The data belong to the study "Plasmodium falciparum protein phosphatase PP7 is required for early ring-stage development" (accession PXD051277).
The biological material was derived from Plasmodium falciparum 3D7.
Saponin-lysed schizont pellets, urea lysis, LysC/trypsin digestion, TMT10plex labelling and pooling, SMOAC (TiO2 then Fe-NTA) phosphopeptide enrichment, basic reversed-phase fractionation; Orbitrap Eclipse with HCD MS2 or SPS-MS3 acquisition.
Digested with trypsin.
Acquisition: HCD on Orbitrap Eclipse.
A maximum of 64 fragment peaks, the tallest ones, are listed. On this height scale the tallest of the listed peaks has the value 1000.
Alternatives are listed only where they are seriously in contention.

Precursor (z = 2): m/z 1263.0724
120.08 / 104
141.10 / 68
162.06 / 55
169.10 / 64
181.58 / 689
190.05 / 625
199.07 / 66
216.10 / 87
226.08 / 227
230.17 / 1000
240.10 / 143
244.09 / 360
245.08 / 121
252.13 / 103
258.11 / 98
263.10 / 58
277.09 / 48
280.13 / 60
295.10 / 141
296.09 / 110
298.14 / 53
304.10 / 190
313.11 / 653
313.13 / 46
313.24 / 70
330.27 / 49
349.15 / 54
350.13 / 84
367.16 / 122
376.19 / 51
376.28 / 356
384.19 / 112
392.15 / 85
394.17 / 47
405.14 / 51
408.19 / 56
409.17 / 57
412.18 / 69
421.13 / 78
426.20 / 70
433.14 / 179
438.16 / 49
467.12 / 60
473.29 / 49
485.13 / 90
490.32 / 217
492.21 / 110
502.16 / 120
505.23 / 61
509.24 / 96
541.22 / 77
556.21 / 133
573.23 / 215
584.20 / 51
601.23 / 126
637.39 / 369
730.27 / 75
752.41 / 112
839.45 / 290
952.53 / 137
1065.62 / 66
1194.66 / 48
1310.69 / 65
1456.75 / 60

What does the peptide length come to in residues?
Number of residues: 18.

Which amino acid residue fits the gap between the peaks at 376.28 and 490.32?
Observed difference: 114.04. Matching residue: asparagine (N). Residue mass: 114.04.

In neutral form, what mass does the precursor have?
From (m/z − 1.00728) × 2 we get 2524.130 Da.

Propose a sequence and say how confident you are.
1) (+42.01)-M(+15.99)NES(+79.97)VEQLFDELISDFNK(+229.16) (99%)

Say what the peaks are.
  230.17 intact tag
  190.05 b1
  637.39 y3
  376.28 y1
  839.45 y5
  490.32 y2
  304.10 b2
  433.14 b3
  240.10 b2-CH4SO
  952.53 y6
  601.23 b5-H3PO4
  502.16 b4-H3PO4
  752.41 y4
  120.08 imm. F
  392.15 FDE internal
  350.13 SDF internal
  730.27 b6-H3PO4
  1065.62 y7
  505.23 LFDE internal
  1456.75 y10
  162.06 a1
  376.19 LFD internal
  405.14 a3
  473.29 y2-NH3
  1194.66 y8